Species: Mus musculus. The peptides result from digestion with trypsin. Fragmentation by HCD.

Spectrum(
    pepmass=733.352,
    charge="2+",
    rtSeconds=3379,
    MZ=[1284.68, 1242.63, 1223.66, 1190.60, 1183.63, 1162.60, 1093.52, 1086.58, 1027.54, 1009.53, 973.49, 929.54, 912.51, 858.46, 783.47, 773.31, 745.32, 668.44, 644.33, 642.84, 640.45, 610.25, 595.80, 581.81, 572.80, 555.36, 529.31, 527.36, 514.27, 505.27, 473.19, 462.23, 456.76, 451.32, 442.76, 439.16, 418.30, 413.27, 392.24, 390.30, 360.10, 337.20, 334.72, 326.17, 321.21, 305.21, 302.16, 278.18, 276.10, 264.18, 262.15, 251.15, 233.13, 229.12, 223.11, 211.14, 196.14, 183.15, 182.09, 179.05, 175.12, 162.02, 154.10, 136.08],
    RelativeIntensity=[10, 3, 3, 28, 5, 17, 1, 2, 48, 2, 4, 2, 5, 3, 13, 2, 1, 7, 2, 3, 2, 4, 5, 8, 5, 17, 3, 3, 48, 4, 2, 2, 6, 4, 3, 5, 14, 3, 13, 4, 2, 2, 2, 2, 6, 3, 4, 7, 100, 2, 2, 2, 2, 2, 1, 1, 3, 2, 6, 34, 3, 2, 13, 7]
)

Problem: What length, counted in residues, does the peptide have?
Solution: It has 9 residues.

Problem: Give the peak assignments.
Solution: 179.05 y_1, 276.10 y_2, 439.16 y_3, 418.30 b_1, 555.36 b_2, 668.44 b_3, 783.47 b_4, 392.24 b_4²⁺, 912.51 b_5, 456.76 b_5²⁺, 1027.54 b_6, 514.27 b_6²⁺, 1190.60 b_7, 595.80 b_7²⁺, 644.33 b_8²⁺, 1009.53 b_6-H2O, 505.27 b_6-H2O²⁺, 390.30 a_1, 527.36 a_2, 640.45 a_3, 1162.60 a_7, 229.12 int(LD), 251.15 int(HL), 360.10 int(DED), 473.19 int(LDED), 136.08 imm(Y), 305.21 cleaved tag

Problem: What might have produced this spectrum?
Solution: (tmtpro)-LHLDEDYPC(cam) (firm)

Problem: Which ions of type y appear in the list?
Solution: y1, y2 and y3.

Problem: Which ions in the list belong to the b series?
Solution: b1, b2, b3, b4, b5, b6, b7 and b8.